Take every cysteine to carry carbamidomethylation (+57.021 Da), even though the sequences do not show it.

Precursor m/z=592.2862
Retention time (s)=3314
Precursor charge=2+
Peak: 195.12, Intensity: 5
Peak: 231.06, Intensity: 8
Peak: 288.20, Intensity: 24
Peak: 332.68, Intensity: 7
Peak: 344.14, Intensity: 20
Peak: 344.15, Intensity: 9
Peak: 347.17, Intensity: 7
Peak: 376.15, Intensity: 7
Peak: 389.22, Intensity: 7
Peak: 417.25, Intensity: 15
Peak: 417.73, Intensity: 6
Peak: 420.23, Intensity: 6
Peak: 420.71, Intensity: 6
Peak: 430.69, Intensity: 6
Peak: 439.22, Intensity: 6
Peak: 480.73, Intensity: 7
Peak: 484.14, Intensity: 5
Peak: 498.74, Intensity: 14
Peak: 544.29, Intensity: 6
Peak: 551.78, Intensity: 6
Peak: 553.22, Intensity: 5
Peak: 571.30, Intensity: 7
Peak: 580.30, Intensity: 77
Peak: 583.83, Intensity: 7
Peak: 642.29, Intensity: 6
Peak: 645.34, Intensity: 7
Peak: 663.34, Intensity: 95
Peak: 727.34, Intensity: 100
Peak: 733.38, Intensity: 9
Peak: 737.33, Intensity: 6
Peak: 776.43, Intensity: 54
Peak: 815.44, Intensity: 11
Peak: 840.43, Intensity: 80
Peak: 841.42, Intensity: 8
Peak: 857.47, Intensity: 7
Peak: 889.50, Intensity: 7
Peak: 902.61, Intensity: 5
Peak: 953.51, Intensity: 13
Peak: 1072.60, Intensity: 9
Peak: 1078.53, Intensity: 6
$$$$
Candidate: DDIIM[+15.9949]YEIR, near certain
Modified residues: oxidation on M5; Error: -1.0 ppm; Intensity explained: 70%; Bond coverage: 6 of 8; Protein: Sorting and assembly machinery component 50 homolog (SAMM50, Q2HJ55); Residues: 60-68; Organism: Bos taurus; Measured neutral mass: 1182.558 Da
Peaks accounted for:
- y2 +IR, 288.20
- y3 +E, 417.25
- y4 +Y, 580.30
- y5 +M[+15.9949], 727.34
- y6 +I, 840.43
- y6++, 420.71
- y7 +I, 953.51
- b2 +DD, 231.06
- b3 +I, 344.15
- y5-CH4SO, 663.34
- y6-CH4SO, 776.43
- b4-H2O, 439.22

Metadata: Sample origin: Bos taurus. The sample: material: pool of 4 embryos; time: 8-12 cell stage. The protease used was trypsin. The peptides were measured on timsTOF.